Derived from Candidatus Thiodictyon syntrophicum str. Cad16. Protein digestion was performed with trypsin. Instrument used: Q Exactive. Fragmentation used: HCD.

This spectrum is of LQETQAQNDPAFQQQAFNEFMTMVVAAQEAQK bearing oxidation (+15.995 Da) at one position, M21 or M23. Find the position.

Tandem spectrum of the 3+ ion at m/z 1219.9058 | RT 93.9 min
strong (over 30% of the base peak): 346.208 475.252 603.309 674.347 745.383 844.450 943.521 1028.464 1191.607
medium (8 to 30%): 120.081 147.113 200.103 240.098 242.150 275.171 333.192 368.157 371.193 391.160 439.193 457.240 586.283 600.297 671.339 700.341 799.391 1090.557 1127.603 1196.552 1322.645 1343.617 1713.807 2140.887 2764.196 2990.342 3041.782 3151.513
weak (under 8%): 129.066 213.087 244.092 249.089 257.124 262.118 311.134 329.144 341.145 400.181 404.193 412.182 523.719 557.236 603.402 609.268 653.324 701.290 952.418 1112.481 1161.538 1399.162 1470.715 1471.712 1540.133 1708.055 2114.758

Result: site M23, LQETQAQNDPAFQQQAFNEFMTM(ox)VVAAQEAQK. The modification must be on M23, not on M21, to fit y10 at 1090.557 and y11 at 1191.607.

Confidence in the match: 0.99
Labelled peaks: [(120.081, "imm F"), (147.113, "y1"), (200.103, "internal-QA"), (213.087, "internal-DP"), (242.150, "b2"), (244.092, "internal-NE"), (249.089, "internal-TM(ox)"), (257.124, "internal-QQ"), (262.118, "internal-FN"), (275.171, "y2"), (311.134, "internal-AQE-H2O"), (329.144, "internal-AQE"), (346.208, "y3"), (371.193, "b3"), (391.160, "internal-FNE"), (400.181, "internal-AAQE"), (404.193, "internal-FQQ"), (457.240, "y4-H2O"), (475.252, "y4"), (586.283, "y5-NH3"), (600.297, "b5"), (603.309, "y5"), (653.324, "b6-H2O"), (671.339, "b6"), (674.347, "y6"), (700.341, "internal-PAFQQQ"), (745.383, "y7"), (799.391, "b7"), (844.450, "y8"), (943.521, "y9"), (1028.464, "b9"), (1090.557, "y10"), (1127.603, "y11-CH4SO"), (1191.607, "y11"), (1196.552, "b11"), (1322.645, "y12"), (1343.617, "b12")]